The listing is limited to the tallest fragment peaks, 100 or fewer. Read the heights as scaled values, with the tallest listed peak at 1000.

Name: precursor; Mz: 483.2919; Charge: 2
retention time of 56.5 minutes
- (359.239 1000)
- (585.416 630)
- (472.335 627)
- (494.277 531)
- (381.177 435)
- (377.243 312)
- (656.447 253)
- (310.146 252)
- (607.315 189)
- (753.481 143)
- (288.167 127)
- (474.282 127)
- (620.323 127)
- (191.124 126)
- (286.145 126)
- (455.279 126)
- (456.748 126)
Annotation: {"y3": 359.239, "y5": 585.416, "b4": 381.177, "y6": 656.447, "b3": 310.146, "parent-H2O++": 474.282}
Suggested sequence: [Gln->pyro-Glu]-QTPALIAIR, probability 0.90
Molecular formula: C44H76N12O12
Calculated mass: 964.5706 Da
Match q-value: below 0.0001
From protein: 3-alpha-hydroxysteroid dehydrogenase type 1 (Akr1c14, Q91WT7)
Position in protein: 250-258
Taxon: Mus musculus
Neutral mass: 964.569 Da
Order taken from the database: Q1-P3, A7-R9

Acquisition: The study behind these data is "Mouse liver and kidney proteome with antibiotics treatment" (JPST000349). The sample under study is from Mus musculus. Liver and kidney membrane fractions (crude and plasma membrane), digested and analysed on a TripleTOF 5600 in information-dependent acquisition mode. The protease here was trypsin. Mass spectrometer used: TripleTOF 5600.